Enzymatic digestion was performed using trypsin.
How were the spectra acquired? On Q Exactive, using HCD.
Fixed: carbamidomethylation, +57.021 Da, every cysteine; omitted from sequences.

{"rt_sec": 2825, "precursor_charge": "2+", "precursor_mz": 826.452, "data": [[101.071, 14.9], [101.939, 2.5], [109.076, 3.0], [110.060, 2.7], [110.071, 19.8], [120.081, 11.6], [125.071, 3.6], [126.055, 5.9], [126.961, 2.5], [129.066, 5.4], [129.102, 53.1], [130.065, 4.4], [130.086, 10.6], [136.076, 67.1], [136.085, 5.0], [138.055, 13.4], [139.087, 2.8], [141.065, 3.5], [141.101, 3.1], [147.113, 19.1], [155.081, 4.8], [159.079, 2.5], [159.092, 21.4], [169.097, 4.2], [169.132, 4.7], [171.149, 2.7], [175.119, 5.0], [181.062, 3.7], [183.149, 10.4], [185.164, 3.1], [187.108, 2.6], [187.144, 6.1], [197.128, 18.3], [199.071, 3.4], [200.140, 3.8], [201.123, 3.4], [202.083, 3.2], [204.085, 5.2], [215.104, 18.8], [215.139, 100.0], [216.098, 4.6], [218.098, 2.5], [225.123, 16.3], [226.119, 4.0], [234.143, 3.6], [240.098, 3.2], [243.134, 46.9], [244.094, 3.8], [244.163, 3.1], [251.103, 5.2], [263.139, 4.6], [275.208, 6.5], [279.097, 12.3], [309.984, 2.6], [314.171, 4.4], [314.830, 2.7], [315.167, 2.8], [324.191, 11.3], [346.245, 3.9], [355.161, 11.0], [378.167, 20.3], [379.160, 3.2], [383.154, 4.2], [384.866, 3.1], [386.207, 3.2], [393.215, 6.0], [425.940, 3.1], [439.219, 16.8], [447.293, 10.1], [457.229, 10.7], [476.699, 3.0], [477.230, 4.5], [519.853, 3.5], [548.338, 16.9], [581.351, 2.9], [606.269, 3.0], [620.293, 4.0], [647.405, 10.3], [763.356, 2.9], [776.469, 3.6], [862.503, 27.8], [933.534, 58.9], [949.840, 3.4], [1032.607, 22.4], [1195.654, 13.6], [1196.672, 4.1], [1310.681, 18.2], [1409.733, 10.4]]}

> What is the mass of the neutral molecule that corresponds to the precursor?
1650.889 Da [(m/z − 1.00728) × 2].

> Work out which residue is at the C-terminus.
Lysine, K.

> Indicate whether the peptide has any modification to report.
No modifications to list.

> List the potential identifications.
- EIVDYVASQVTTAKK - high, 99%

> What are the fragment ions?
imm Q = 101.071, y1-H2O = 129.102, y1-NH3 = 130.086, imm Y = 136.076, y1 = 147.113, internal VD-CO = 187.108, internal AK = 200.140, internal VT = 201.123, internal VD = 215.104, a2 = 215.139, internal SQ = 216.098, b2-H2O = 225.123, b2 = 243.134, internal DY-CO = 251.103, internal YV = 263.139, y2 = 275.208, internal DY = 279.097, internal SQV = 315.167, b3-H2O = 324.191, y3 = 346.245, internal VDY = 378.167, internal VASQ = 386.207, b4-H2O = 439.219, y4 = 447.293, b4 = 457.229, internal VDYV = 477.230, y5 = 548.338, b5 = 620.293, y6 = 647.405, y8 = 862.503, y9 = 933.534, y10 = 1032.607

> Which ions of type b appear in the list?
b2, b4 and b5.

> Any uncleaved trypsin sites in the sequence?
It contains 1, located after K14.

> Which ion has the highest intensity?
The identity of the m/z 215.139 peak is a2: the first 2 residues (EI), charge 1+, minus CO.